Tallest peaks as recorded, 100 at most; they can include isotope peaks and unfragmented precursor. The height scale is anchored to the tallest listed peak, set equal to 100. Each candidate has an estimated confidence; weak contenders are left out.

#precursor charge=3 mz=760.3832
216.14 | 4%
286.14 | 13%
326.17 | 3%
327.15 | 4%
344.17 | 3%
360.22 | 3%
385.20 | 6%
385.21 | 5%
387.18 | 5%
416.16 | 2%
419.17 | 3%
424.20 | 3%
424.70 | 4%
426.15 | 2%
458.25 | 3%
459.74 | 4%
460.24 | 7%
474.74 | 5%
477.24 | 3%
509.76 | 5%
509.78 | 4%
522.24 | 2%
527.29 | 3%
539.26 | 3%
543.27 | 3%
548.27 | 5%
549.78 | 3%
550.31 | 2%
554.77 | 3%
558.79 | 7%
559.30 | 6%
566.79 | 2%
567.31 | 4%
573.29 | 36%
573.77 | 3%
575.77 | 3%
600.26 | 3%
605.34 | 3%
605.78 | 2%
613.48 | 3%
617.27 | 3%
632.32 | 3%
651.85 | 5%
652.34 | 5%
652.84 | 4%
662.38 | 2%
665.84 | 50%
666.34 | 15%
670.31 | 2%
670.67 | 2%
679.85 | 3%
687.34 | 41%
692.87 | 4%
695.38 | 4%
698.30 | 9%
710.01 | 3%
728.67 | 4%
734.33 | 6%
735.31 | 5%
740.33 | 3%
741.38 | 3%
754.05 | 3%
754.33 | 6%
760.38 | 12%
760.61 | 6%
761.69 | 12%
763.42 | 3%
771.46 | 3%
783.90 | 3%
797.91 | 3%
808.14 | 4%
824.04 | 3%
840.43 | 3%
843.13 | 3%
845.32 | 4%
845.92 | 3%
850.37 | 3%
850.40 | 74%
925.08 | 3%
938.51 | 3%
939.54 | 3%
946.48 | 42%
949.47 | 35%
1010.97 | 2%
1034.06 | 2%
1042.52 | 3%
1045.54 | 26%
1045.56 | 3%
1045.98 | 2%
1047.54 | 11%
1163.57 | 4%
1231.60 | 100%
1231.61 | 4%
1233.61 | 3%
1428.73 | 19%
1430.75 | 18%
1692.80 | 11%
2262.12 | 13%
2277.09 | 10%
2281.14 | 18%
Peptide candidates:
  SMFRPDLVVADVVYNPAETR	very strong
PTMs: none | Chemical formula: C101H159N27O31S | Mass error: -6.1 ppm | Backbone bonds with an ion: 11 of 19 | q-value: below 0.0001 | Precursor neutral mass: 2278.128 Da | Residues the ladder does not order: S1-R4, P5-D6, P16-R20
Peaks accounted for:
* 573.29 = y5
* 687.34 = y6
* 344.17 = y6^2+
* 850.40 = y7
* 949.47 = y8
* 1163.57 = y10
* 522.24 = b4
* 734.33 = b6
* 424.20 = b7^2+
* 946.48 = b8
* 1045.56 = b9
* 558.79 = b10^2+
* 1231.61 = b11
* 665.84 = b12^2+
* 670.31 = y6-NH3
* 573.77 = y10-NH3^2+
* 549.78 = b10-H2O^2+
* 760.38 = prec^3+
* 286.14 = internal VAD
* 326.17 = internal PDL
* 559.30 = b10^2+ iso1
* 666.34 = b12^2+ iso1

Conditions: The protease used was trypsin.